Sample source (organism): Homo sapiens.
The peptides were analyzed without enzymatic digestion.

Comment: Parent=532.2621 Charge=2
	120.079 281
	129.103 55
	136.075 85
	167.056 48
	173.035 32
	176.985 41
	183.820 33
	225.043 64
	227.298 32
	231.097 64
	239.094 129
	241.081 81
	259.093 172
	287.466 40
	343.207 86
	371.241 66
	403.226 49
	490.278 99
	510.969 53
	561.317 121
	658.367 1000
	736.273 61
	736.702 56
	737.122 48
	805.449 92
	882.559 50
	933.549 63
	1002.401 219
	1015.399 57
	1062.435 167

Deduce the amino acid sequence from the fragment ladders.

With a charge of 2+, the precursor at m/z 532.2621 amounts to 1062.510 Da as a neutral molecule.

Starting from water plus a proton (19.018), the y series reads from the C-terminus:
y(n) 343.207: +324.189 = an unassigned stretch
y(n) 490.278: +147.071 = F
y(n) 561.317: +71.039 = A
y(n) 658.367: +97.050 = P
y(n) 805.449: +147.082 = F
The whole peptide (MH+) lies 258.07 above the last y ion, matching a mass that would fit E + E

These singly charged ions give only part of the sequence: [gap 258.07]FPAF[gap 324.189].

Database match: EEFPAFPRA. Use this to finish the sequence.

EE weighs 258.085, for the gap of 258.07.
PRA weighs 324.191, for the gap of 324.189.
Calculated mass 1062.513 Da; observed 1062.510 Da.

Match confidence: firm, 99%
Annotation:
Imm-F 120.079
a2+ 231.097
b2-H2O+ 241.081
b2+ 259.093
y3+ 343.207
y7++ 403.226
y4+ 490.278
y5+ 561.317
y6+ 658.367
y7+ 805.449